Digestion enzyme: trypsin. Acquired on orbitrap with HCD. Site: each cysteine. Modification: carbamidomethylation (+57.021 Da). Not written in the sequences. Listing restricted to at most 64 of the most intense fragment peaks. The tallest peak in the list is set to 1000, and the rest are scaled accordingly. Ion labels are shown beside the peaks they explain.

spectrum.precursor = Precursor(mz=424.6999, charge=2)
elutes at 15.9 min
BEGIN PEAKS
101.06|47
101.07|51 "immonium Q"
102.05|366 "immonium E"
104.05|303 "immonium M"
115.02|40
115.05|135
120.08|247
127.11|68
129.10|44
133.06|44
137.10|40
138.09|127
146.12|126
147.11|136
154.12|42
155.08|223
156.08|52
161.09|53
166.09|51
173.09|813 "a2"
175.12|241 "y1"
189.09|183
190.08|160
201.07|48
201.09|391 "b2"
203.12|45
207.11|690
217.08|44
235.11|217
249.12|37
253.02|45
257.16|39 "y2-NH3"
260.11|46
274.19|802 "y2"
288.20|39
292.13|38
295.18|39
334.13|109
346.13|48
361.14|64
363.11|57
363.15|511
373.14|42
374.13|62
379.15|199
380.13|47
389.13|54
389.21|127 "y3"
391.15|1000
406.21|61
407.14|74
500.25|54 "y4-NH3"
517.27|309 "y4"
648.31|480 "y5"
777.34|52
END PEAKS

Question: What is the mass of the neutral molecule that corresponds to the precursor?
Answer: Multiplying (m/z − 1.00728) by 2 gives a neutral mass of 847.385 Da.

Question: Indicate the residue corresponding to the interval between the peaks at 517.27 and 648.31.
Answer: Measured gap 131.04 versus residue mass 131.04: a match to methionine (M).

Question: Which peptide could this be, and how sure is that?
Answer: AEMQDVR
ID confidence: secure

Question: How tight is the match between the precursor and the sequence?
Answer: Calc. m/z 424.7002, error -0.7 ppm.